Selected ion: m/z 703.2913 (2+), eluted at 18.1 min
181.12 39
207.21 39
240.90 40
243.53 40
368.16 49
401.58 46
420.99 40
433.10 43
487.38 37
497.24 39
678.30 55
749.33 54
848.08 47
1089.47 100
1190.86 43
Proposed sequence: DSNPDQAADKESE (0.90)
PTMs: none
Calculated mass: 1404.5641 Da
Precursor error: +2.8 ppm
Share of listed intensity explained: 29%
Backbone bonds with an ion: 3 of 12
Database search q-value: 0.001
Protein match: Pre-mRNA 3'-end-processing factor FIP1 (LOC113492887, A0A7E5VDM3)
Observed mass: 1404.568 Da
Explained peaks:
m/z 678.30: y6+
m/z 749.33: y7+
m/z 1089.47: y10+

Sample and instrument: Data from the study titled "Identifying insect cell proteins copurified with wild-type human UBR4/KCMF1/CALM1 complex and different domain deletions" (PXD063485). The biological source of the sample is Trichoplusia ni. Sample conditions: strain: High Five cells; material: purified recombinant human UBR4/KCMF1/CALM1 complex with copurified insect proteins; extract: HisTrap affinity and size-exclusion purification. Proteolysis: Asp-N. MS/MS on Orbitrap Exploris 480, fragmentation by HCD.